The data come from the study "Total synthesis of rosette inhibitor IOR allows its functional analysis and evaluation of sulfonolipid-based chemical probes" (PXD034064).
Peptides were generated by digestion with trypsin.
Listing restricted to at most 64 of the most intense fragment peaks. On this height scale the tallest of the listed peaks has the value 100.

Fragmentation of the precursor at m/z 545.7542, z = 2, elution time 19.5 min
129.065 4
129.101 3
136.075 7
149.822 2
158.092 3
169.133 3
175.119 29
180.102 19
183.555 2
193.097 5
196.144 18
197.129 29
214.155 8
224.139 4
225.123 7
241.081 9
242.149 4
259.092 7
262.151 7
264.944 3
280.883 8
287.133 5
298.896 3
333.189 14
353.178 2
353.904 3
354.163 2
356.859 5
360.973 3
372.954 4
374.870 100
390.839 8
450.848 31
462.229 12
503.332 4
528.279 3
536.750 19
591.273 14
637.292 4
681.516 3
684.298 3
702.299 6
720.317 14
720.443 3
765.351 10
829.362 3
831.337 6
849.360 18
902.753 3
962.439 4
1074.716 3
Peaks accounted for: {"y(1)-NH3": 158.092, "y(1)": 175.119, "a(2)": 214.155, "b(2)-H2O": 224.139, "b(2)-NH3": 225.123, "b(2)": 242.149, "y(2)": 262.151, "y(5)-H2O²⁺": 287.133, "y(3)": 333.189, "b(3)-H2O": 353.178, "b(3)-NH3": 354.163, "y(4)": 462.229, "precursor-H2O²⁺": 536.750, "y(5)": 591.273, "y(6)-H2O": 702.299, "y(6)": 720.317, "b(7)": 829.362, "y(7)-H2O": 831.337, "y(7)": 849.360, "y(8)": 962.439}
Candidate peptides:
  QLEEEEASR (confident)
Mods: none | Chemical formula: C43H71N13O20 | Mass error: +0.0 ppm | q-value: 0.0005